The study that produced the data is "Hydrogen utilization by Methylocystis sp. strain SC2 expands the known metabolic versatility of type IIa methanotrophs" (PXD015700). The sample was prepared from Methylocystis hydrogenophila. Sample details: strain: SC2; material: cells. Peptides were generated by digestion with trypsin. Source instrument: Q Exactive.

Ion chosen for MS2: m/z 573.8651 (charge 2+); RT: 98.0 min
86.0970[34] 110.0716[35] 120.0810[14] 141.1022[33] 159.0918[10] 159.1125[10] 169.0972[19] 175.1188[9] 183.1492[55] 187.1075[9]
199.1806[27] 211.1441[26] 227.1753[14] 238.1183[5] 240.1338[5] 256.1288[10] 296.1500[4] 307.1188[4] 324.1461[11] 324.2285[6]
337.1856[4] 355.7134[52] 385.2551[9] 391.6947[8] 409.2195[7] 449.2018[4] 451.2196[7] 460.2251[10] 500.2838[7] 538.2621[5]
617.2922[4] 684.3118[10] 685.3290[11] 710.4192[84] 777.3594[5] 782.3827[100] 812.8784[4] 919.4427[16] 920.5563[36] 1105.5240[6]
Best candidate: ILPIPIDLPR (0.99)
PTMs: none
Calculated monoisotopic mass: 1145.7172 Da
Precursor error: -1.4 ppm
Matched intensity: 38%
Residues whose order the peaks leave open: P5-I6, L8-P9
Fragment ions: y6 at 710.42 | y6(2+) at 355.71 | y8 at 920.56 | Imm-L/I at 86.10 | a2 at 199.18 | b2 at 227.18 | y3 at 385.26 | y1 at 175.12 | y4 at 500.28 | b3 at 324.23